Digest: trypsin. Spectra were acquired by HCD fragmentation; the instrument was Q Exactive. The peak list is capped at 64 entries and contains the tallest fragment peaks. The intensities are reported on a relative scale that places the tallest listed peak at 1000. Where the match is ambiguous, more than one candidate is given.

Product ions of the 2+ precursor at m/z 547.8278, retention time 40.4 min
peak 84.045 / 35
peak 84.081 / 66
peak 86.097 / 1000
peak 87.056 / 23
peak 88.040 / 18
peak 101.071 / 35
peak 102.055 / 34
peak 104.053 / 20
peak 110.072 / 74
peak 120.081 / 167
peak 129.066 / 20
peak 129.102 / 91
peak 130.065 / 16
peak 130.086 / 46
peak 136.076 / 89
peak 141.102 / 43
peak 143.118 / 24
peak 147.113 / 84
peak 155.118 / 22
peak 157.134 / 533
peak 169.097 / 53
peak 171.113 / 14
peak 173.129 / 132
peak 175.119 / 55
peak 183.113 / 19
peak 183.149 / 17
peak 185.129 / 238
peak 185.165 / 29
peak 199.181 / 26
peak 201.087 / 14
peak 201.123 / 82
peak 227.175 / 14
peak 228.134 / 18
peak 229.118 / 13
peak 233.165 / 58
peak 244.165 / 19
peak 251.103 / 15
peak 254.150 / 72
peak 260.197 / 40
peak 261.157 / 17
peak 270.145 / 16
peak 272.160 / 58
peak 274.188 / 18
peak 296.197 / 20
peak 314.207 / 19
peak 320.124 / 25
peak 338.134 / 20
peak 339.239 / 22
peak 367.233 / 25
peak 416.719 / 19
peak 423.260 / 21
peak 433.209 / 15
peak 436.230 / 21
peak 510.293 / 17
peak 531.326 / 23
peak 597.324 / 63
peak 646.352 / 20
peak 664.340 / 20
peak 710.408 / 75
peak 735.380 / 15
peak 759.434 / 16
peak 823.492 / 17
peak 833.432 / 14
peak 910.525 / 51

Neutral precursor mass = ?
In daltons, 1093.641, from (m/z − 1.00728) × 2.

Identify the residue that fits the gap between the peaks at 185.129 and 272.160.
A gap of 87.031 fits serine (S), residue mass 87.032.

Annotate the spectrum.
147.113 y1; 260.197 y2; 423.260 y3; 510.293 y4; 597.324 y5; 710.408 y6; 823.492 y7; 910.525 y8; 185.129 b2; 272.160 b3; 129.102 y1-H2O; 130.086 y1-NH3; 254.150 b3-H2O; 367.233 b4-H2O; 157.134 a2; 244.165 a3; 173.129 int. LS-CO; 183.113 int. LS-H2O; 199.181 int. LL-CO; 201.123 int. LS; 227.175 int. LL; 251.103 int. SY; 296.197 int. LSL-H2O; 314.207 int. LSL; 320.124 int. SSY-H2O; 338.134 int. SSY; 84.081 imm. K-NH3; 86.097 imm. L/I; 136.076 imm. Y

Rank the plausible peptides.
ALSLLSSYIK
Certainty: very strong, 99%